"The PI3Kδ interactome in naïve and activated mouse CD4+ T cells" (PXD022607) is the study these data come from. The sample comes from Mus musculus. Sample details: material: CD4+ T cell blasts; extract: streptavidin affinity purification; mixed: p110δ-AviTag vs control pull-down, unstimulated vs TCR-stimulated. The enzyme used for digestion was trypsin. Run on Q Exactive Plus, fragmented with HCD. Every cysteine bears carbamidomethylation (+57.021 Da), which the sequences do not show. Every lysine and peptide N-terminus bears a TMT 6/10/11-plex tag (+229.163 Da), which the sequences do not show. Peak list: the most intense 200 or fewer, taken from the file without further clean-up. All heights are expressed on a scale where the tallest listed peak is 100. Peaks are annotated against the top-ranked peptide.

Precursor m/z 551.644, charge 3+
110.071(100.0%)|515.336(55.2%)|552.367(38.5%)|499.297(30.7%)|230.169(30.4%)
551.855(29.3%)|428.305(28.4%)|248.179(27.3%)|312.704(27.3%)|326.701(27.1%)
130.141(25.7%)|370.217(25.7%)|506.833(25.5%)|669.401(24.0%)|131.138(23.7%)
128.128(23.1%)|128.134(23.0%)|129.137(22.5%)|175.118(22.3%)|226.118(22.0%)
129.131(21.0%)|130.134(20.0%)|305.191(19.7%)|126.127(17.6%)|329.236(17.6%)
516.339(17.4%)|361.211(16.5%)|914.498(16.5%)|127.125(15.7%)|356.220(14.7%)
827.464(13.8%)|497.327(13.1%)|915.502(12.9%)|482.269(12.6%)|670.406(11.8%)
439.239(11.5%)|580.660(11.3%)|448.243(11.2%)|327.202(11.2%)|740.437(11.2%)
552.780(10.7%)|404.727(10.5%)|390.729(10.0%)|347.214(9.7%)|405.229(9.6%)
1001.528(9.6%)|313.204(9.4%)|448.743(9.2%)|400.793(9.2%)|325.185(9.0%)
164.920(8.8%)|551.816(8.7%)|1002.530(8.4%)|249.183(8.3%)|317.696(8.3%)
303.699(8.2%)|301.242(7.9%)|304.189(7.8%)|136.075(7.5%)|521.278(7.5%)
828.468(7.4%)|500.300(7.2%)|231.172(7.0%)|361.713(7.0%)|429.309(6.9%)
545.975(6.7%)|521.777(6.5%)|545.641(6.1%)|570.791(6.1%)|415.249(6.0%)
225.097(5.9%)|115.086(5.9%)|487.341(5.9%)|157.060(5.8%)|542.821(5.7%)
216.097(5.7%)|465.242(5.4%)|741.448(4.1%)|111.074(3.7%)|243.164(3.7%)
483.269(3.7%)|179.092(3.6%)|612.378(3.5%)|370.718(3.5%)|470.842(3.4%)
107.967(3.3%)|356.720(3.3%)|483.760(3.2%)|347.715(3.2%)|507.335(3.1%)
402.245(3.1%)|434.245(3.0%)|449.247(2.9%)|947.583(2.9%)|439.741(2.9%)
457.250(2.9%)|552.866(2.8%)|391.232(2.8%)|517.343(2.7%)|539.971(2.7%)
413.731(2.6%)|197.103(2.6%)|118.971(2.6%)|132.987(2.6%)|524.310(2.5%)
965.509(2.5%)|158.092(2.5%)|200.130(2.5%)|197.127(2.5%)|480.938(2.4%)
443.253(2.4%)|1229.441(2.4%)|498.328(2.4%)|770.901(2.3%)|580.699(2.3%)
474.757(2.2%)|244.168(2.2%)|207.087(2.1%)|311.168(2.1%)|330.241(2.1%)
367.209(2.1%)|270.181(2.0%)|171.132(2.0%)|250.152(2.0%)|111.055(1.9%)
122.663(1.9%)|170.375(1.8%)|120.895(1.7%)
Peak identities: 175.118 = y1, 402.245 = y3, 499.297 = y4, 250.152 = y4²⁺, 612.378 = y5, 669.401 = y6, 740.437 = y7, 827.464 = y8, 914.498 = y9, 1001.528 = y10, 329.236 = b1, 428.305 = b2, 515.336 = b3, 326.701 = b4²⁺, 370.217 = b5²⁺, 413.731 = b6²⁺, 457.250 = b7²⁺, 521.278 = b9²⁺, 158.092 = y1-NH3, 482.269 = y4-NH3, 497.327 = b3-H2O, 317.696 = b4-H2O²⁺, 361.211 = b5-H2O²⁺, 404.727 = b6-H2O²⁺, 448.243 = b7-H2O²⁺, 483.760 = b8-H2O²⁺, 301.242 = a1, 487.341 = a3, 545.641 = prec-H2O³⁺, 197.103 = internal SH-CO, 207.087 = internal SH-H2O, 216.097 = internal SAG, 225.097 = internal SH, 226.118 = internal PQ, 325.185 = internal PQV, 110.071 = imm(H), 230.169 = intact tag, 126.127 = tag reporter, 127.125 = tag reporter, 128.128 = tag reporter, 128.134 = tag reporter, 129.131 = tag reporter, 129.137 = tag reporter, 130.134 = tag reporter, 130.141 = tag reporter, 131.138 = tag reporter, 111.074 = imm(H) iso1, 231.172 = intact tag iso1, 327.202 = b4²⁺ iso1, 330.241 = b1 iso1, 361.713 = b5-H2O²⁺ iso1, 370.718 = b5²⁺ iso1, 405.229 = b6-H2O²⁺ iso1, 429.309 = b2 iso1, 448.743 = b7-H2O²⁺ iso1, 449.247 = b7-H2O²⁺ iso2, 483.269 = y4-NH3 iso1, 498.328 = b3-H2O iso1, 500.300 = y4 iso1, 516.339 = b3 iso1, 517.343 = b3 iso2, 521.777 = b9²⁺ iso1, 545.975 = prec-H2O³⁺ iso1, 670.406 = y6 iso1, 828.468 = y8 iso1, 915.502 = y9 iso1, 1002.530 = y10 iso1
Candidates, best first:
1. VVSHSSSAGLPQVR (99%)
Share of listed intensity explained: 68%
Bond coverage: 12 of 13
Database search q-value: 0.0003
Protein match: Nuclear factor related to kappa-B-binding protein (Nfrkb, Q6PIJ4)
Species: Mus musculus